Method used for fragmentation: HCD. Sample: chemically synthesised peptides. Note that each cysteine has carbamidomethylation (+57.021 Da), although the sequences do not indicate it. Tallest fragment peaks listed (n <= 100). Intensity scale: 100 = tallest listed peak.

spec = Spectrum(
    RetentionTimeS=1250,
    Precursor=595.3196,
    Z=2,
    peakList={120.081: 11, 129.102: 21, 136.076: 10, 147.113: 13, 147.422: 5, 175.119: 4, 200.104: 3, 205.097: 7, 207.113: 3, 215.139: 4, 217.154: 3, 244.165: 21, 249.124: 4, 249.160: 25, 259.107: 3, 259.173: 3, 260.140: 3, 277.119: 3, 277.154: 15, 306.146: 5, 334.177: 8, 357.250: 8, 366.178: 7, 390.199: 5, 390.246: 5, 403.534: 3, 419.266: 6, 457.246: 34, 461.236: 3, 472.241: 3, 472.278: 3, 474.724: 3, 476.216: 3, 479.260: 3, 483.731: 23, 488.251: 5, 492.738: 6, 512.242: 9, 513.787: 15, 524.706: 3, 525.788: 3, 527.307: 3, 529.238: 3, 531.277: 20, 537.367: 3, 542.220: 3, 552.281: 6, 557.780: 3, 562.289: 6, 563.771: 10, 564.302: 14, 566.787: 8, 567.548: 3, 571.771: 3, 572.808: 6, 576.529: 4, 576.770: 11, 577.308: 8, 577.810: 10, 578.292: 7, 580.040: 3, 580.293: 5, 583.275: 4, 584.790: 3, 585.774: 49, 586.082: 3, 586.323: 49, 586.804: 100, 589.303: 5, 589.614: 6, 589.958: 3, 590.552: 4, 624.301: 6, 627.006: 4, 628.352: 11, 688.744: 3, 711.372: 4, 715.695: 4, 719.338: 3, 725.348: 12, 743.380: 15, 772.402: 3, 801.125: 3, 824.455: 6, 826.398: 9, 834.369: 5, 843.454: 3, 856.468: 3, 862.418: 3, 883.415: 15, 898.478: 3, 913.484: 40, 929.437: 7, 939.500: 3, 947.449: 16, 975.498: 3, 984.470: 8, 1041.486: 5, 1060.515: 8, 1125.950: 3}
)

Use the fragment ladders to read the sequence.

The precursor m/z of 595.3196 at charge 2+ translates to a neutral mass of 1188.625 Da.

For the y series, read from the C-terminus and start from water plus a proton (19.018):
y1 147.113: +128.095 = K
y3 390.246: +243.133 = a gap that fits D + K, or R + S (order open)
y4 527.307: +137.061 = H
y5 628.352: +101.045 = T
y6 743.380: +115.028 = D
y7 856.468: +113.088 = L/I
y8 913.484: +57.016 = G
The whole peptide (MH+) lies 276.15 above the last y ion, matching a gap that fits L/I + Y (order open)

b series, N-terminal residue first, counted from a proton (1.007):
b2 277.154: +276.147 = a gap that fits L/I + Y (order open)
b3 334.177: +57.023 = G
b5 562.289: +228.112 = a gap that fits D + L/I, or E + V, or M + P (order open)

These singly charged ions give only part of the sequence: [276.147]GLDTH[243.133]K. Read L as L or I.

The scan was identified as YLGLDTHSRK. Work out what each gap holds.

- YL: calculated 276.147, observed 276.147
- SR: calculated 243.133, observed 243.133
The whole peptide comes to 1188.625 Da, against 1188.625 measured.

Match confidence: 99%
Ions assigned: 129.102 (y1-H2O) | 136.076 (immonium Y) | 147.113 (y1) | 249.160 (a2) | 277.154 (b2) | 334.177 (b3) | 390.246 (y3) | 457.246 (y8++) | 513.787 (y9++) | 527.307 (y4) | 562.289 (b5) | 586.804 (precursor-NH3++) | 628.352 (y5) | 743.380 (y6) | 856.468 (y7) | 913.484 (y8)